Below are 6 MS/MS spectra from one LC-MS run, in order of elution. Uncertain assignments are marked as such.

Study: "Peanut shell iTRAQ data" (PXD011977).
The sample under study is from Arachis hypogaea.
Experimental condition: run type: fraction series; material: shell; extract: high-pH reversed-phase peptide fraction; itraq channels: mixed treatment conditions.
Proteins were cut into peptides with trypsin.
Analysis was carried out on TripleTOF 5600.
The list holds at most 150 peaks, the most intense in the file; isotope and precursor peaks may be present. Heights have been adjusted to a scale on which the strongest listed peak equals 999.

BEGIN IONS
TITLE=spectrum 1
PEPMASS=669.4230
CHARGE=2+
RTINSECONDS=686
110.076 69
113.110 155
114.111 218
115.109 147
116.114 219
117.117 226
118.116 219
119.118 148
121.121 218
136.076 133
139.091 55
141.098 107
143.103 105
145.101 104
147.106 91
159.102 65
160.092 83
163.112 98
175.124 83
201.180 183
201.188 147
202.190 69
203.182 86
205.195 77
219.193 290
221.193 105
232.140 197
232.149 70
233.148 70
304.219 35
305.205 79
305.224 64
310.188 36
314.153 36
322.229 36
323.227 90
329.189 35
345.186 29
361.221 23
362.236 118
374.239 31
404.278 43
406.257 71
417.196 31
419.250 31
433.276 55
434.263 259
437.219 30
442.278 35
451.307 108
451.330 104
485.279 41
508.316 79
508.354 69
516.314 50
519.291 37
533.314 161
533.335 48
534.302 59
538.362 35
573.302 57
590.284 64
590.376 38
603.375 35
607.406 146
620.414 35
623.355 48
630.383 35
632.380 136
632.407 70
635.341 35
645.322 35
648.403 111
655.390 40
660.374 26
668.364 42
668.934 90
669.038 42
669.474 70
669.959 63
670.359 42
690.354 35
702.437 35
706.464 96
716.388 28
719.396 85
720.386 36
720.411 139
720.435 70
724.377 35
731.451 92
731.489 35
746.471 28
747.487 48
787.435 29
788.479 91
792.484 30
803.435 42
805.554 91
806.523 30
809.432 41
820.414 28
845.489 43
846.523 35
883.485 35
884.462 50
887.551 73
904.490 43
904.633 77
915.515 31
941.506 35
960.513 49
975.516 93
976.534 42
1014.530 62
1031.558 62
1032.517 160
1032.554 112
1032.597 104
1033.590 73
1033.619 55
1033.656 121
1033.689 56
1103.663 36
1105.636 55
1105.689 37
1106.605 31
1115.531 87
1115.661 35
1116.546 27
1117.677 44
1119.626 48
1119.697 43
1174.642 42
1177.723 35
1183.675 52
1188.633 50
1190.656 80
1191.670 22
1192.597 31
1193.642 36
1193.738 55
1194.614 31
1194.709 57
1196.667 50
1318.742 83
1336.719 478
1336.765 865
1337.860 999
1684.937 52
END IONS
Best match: [iTRAQ8plex]-EVVVGVK[iTRAQ8plex] (0.90)
Modified residues: an iTRAQ 8-plex tag on the N-terminus and an iTRAQ 8-plex tag on K7 | Mass error: -16.8 ppm | Intensity explained: 29% | Residues the ladder does not order: none
Ion assignments: 607.406 y3+, 706.464 y4+, 805.554 y5+, 434.263 b1+, 533.314 b2+, 632.380 b3+, 731.451 b4+, 788.479 b5+, 887.551 b6+, 590.376 y3-NH3+, 406.257 a1+, 1337.860 parent+, 113.110 tag reporter, 114.111 tag reporter, 115.109 tag reporter, 116.114 tag reporter, 117.117 tag reporter, 118.116 tag reporter, 119.118 tag reporter, 121.121 tag reporter

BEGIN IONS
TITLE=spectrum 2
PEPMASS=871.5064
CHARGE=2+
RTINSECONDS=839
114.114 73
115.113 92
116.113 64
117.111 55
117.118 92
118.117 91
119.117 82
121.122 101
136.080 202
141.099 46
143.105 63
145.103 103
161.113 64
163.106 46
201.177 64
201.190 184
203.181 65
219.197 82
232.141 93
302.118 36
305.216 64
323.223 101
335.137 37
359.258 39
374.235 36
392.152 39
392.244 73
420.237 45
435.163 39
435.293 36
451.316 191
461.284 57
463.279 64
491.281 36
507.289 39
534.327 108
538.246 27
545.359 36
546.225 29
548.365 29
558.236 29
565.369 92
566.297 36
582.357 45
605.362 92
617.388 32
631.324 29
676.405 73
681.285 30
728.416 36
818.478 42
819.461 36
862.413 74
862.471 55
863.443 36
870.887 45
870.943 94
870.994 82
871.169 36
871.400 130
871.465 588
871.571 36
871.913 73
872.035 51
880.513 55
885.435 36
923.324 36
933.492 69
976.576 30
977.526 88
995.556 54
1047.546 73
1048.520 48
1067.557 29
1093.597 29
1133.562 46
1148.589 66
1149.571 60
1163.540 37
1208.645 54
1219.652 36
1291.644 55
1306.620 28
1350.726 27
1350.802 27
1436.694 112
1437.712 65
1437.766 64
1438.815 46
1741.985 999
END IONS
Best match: [iTRAQ8plex]-SAAAAADANLMK[iTRAQ8plex] (0.99)
Modified residues: an iTRAQ 8-plex tag on the N-terminus and an iTRAQ 8-plex tag on K12 | Mass error: +18.9 ppm | Intensity explained: 27% | Residues the ladder does not order: none
Ion assignments: 451.316 y1+, 582.357 y2+, 880.513 y5+, 995.556 y6+, 1208.645 y9+, 1350.726 y11+, 392.244 b1+, 463.279 b2+, 534.327 b3+, 605.362 b4+, 676.405 b5+, 862.471 b7+, 933.492 b8+, 1047.546 b9+, 1291.644 b11+, 977.526 y6-H2O+, 435.293 a2+, 114.114 tag reporter, 115.113 tag reporter, 116.113 tag reporter, 117.111 tag reporter, 117.118 tag reporter, 118.117 tag reporter, 119.117 tag reporter, 121.122 tag reporter

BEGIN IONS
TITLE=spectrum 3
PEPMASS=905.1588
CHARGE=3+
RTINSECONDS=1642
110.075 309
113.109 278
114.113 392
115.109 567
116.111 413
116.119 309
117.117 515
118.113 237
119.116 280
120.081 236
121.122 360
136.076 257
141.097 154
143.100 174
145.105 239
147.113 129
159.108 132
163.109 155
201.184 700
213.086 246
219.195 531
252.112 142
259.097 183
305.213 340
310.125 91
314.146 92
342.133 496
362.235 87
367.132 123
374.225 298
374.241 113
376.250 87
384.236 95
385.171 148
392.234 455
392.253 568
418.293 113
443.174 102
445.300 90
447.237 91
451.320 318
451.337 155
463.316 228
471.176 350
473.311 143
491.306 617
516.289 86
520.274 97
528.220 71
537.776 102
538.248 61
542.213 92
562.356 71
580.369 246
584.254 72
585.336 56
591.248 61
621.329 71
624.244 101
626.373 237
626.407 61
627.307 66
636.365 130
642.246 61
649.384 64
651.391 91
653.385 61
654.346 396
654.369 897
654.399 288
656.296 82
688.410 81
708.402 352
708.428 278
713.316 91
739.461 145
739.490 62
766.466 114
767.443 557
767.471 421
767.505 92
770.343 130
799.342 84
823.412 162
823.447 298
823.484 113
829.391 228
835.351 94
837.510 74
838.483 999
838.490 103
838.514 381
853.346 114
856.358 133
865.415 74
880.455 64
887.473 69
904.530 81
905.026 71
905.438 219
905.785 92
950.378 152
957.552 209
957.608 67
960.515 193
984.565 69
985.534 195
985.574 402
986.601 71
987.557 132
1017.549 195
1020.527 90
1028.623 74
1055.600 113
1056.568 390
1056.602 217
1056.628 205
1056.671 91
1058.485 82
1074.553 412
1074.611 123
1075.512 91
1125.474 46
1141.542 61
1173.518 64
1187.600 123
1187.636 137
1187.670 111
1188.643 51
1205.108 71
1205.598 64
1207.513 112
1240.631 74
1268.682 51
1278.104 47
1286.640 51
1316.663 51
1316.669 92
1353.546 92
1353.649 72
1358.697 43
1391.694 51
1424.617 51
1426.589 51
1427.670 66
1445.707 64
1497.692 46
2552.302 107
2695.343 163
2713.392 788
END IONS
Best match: [iTRAQ8plex]-SVYLAFAPDEEIGGHDGAEK[iTRAQ8plex] (0.99)
Modified residues: an iTRAQ 8-plex tag on the N-terminus and an iTRAQ 8-plex tag on K20 | Mass error: +25.4 ppm | Intensity explained: 44% | Residues the ladder does not order: P8-D9
Ion assignments: 451.320 y1+, 580.369 y2+, 651.391 y3+, 708.428 y4+, 823.447 y5+, 960.515 y6+, 1074.553 y8+, 537.776 y8++, 1187.636 y9+, 1316.669 y10+, 1445.707 y11+, 829.391 y13++, 392.253 b1+, 491.306 b2+, 654.369 b3+, 767.471 b4+, 838.490 b5+, 985.574 b6+, 1056.602 b7+, 1268.682 b9+, 562.356 y2-H2O+, 473.311 b2-H2O+, 636.365 b3-H2O+, 463.316 a2+, 626.373 a3+, 739.461 a4+, 2713.392 parent+, 342.133 internal PDE, 471.176 internal PDEE, 584.254 internal PDEEI, 136.076 immonium Y, 305.213 cleaved tag, 113.109 tag reporter, 114.113 tag reporter, 115.109 tag reporter, 116.111 tag reporter, 116.119 tag reporter, 117.117 tag reporter, 118.113 tag reporter, 119.116 tag reporter, 121.122 tag reporter, 1188.643 y9+ isotope

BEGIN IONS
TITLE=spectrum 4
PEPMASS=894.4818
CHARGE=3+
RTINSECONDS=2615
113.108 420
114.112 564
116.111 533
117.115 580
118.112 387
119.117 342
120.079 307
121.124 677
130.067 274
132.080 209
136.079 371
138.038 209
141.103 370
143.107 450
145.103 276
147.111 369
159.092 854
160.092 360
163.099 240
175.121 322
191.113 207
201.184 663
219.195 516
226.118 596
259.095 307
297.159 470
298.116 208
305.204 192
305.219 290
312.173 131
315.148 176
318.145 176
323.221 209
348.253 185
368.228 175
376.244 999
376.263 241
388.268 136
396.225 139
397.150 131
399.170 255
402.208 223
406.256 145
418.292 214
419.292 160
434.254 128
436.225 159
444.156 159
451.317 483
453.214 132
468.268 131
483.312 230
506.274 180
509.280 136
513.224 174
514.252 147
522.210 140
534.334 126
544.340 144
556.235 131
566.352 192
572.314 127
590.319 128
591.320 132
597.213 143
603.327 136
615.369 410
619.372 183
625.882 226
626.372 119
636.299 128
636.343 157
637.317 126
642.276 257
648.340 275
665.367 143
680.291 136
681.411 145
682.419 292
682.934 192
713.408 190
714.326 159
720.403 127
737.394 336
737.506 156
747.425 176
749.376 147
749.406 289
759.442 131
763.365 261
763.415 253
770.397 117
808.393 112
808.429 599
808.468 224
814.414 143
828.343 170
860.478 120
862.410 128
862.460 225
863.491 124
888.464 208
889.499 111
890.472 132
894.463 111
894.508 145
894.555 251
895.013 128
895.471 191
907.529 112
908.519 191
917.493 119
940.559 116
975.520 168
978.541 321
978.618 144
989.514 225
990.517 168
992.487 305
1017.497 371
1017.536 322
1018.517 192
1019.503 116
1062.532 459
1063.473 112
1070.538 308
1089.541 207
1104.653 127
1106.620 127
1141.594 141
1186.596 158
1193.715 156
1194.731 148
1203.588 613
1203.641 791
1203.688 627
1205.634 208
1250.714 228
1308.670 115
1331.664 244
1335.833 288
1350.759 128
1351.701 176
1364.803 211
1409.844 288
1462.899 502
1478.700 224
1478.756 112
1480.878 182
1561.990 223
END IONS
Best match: [iTRAQ8plex]-APAASGEEWQFPQAVAFSASGIR (0.99)
Modified residues: an iTRAQ 8-plex tag on the N-terminus | Mass error: +25.5 ppm | Intensity explained: 30% | Residues the ladder does not order: P2-A3, S5-E7, P12-Q13, A14-V15, S18-I22
Ion assignments: 175.121 y1+, 590.319 y6+, 737.394 y7+, 808.429 y8+, 978.541 y10+, 1203.641 y12+, 1478.756 y14+, 376.244 b1+, 544.340 b3+, 615.369 b4+, 888.464 b7+, 1017.497 b8+, 1203.588 b9+, 1331.664 b10+, 1478.700 b11+, 572.314 y6-H2O+, 889.499 y9-H2O+, 890.472 y9-NH3+, 1089.541 y11-NH3+, 1186.596 y12-NH3+, 348.253 a1+, 860.478 a7+, 989.514 a8+, 396.225 internal PQAV, 513.224 internal PAASGE, 159.092 immonium W, 113.108 tag reporter, 114.112 tag reporter, 116.111 tag reporter, 117.115 tag reporter, 118.112 tag reporter, 119.117 tag reporter, 990.517 a8+ isotope

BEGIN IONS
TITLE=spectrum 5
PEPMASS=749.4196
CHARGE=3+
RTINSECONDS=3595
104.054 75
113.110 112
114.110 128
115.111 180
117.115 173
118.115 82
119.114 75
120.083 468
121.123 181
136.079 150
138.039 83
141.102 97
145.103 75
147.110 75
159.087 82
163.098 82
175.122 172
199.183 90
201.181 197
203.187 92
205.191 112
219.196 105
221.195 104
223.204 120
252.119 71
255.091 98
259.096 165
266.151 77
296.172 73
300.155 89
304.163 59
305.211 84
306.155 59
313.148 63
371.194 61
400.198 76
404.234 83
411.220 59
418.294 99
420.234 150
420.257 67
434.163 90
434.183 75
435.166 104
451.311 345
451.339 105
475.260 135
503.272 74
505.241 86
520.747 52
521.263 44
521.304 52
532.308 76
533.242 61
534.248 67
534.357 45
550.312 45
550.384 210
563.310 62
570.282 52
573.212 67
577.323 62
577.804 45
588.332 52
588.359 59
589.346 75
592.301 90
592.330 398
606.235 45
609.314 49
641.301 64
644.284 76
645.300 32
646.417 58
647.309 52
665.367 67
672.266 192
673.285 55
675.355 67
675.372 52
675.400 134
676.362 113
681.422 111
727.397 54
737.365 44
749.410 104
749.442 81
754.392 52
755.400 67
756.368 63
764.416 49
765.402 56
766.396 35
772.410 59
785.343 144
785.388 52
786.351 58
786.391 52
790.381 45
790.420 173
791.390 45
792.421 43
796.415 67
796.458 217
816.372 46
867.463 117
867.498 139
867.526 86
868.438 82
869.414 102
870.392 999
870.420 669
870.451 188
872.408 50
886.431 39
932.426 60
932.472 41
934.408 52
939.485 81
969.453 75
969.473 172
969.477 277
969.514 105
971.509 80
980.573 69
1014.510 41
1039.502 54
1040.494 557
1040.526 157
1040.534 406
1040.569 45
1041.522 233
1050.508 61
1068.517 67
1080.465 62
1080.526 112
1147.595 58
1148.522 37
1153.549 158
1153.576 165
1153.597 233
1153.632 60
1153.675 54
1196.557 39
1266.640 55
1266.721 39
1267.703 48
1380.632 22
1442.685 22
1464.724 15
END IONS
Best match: [iTRAQ8plex]-DTAYDVALLIADMVK[iTRAQ8plex] (0.99)
Modified residues: an iTRAQ 8-plex tag on the N-terminus and an iTRAQ 8-plex tag on K15 | Mass error: -5.3 ppm | Intensity explained: 27% | Residues the ladder does not order: T2-A3
Ion assignments: 451.311 y1+, 550.384 y2+, 681.422 y3+, 796.458 y4+, 867.498 y5+, 980.573 y6+, 420.234 b1+, 592.330 b3+, 755.400 b4+, 870.420 b5+, 969.477 b6+, 1040.526 b7+, 1153.597 b8+, 503.272 b2-H2O+, 737.365 b4-H2O+, 727.397 a4+, 300.155 internal IAD, 104.054 immonium M, 305.211 cleaved tag, 113.110 tag reporter, 114.110 tag reporter, 115.111 tag reporter, 117.115 tag reporter, 118.115 tag reporter, 119.114 tag reporter, 121.123 tag reporter

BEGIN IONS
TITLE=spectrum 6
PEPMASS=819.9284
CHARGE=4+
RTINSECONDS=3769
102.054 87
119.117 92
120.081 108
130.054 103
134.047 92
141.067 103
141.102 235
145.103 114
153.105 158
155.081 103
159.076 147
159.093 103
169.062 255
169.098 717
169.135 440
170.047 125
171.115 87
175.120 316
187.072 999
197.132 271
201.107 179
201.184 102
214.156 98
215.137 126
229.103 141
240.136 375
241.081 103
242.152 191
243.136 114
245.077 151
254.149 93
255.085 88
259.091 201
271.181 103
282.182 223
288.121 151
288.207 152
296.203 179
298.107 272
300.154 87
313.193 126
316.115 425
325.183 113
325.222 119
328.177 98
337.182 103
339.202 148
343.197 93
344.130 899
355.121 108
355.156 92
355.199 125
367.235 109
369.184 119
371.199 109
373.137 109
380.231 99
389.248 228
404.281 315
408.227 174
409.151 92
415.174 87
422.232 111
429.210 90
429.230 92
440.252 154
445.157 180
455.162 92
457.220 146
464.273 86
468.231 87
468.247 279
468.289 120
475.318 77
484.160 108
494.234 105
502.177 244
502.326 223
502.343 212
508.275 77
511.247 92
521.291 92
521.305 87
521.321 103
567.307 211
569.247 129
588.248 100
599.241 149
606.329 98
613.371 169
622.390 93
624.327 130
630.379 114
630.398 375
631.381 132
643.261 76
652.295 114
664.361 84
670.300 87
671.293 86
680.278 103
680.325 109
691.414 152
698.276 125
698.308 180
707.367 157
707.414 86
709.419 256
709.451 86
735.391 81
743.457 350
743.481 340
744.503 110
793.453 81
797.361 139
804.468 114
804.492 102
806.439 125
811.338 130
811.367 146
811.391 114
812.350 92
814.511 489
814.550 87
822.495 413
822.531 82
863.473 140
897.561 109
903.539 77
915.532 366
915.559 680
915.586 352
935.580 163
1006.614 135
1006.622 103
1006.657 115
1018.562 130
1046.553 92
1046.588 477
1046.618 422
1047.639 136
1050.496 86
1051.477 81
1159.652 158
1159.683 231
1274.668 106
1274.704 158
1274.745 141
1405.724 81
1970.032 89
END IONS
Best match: [Acetyl]-AGEEGPVVAAEPAAPAIGEPM[Oxidation]DIMTALQLTLR (0.80); alternatively [Acetyl]-AGEEGP[Oxidation]VVAAEPAAPAIGEPMDIMTALQLTLR (0.05)
Too few site-determining ions to place the modification firmly.
Ion assignments, taking the likeliest candidate: 175.120 y1+, 288.207 y2+, 389.248 y3+, 502.343 y4+, 630.398 y5+, 743.481 y6+, 814.511 y7+, 915.559 y8+, 1046.588 y9+, 1159.683 y10+, 1274.704 y11+, 271.181 y2-NH3+, 613.371 y5-NH3+, 897.561 y8-H2O+, 102.054 immonium E, 119.117 tag reporter
Probable co-eluting peptide: [iTRAQ8plex]-VFASIIAQLEED (2+), giving 709.419 b4+, 822.495 b5+, 935.580 b6+, 1006.622 b7+